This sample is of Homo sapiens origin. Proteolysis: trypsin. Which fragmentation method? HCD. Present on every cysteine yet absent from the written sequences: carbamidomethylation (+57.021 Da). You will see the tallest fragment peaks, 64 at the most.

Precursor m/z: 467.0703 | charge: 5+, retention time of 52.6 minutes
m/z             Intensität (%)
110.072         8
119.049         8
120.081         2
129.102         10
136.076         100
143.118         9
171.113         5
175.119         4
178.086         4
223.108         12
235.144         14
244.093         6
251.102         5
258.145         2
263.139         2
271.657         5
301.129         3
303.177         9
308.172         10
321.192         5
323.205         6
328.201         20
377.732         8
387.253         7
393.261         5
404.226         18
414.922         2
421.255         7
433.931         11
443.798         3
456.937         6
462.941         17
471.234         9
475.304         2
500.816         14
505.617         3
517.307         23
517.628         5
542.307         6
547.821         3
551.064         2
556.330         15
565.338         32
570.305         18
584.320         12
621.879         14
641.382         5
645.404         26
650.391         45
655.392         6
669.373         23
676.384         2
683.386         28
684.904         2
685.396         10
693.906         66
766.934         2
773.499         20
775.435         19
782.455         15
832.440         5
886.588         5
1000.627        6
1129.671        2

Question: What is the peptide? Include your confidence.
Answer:
1) LGLHYVVYSGLENIKKLTAGR - secure, 99%

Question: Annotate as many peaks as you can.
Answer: imm. H 110.072, imm. Y 136.076, a2 143.118, b2 171.113, y1 175.119, internal YS-CO 223.108, internal YV-CO 235.144, internal EN 244.093, internal YS 251.102, internal SGL 258.145, internal YV 263.139, internal HY 301.129, y3 303.177, internal GLH 308.172, y6 2+ 323.205, y7 2+ 387.253, a4 393.261, y4 404.226, y11 3+ 414.922, b4 421.255, y12 3+ 433.931, y8 2+ 443.798, y13 3+ 462.941, internal GLHY 471.234, y9 2+ 500.816, y5 517.307, y10-H2O 2+ 556.330, y10 2+ 565.338, b5 584.320, y11 2+ 621.879, y12-H2O 2+ 641.382, y6 645.404, y12 2+ 650.391, a6 655.392, b6 683.386, y13-H2O 2+ 684.904, y13-NH3 2+ 685.396, y13 2+ 693.906, y7 773.499, y14 2+ 775.435, b7 782.455, y8 886.588, y9 1000.627, y10 1129.671

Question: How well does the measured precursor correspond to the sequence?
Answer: By calculation the m/z is 467.0695, which means an error of +1.7 ppm.

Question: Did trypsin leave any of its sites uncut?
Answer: 2, namely after K15 and K16.

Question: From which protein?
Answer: NmrA-like family domain-containing protein 1 (NMRAL1, Q9HBL8), residues 104 to 124.

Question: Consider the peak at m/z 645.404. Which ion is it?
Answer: For m/z 645.404, the assignment is y6: the last 6 residues (KLTAGR), charge 1+.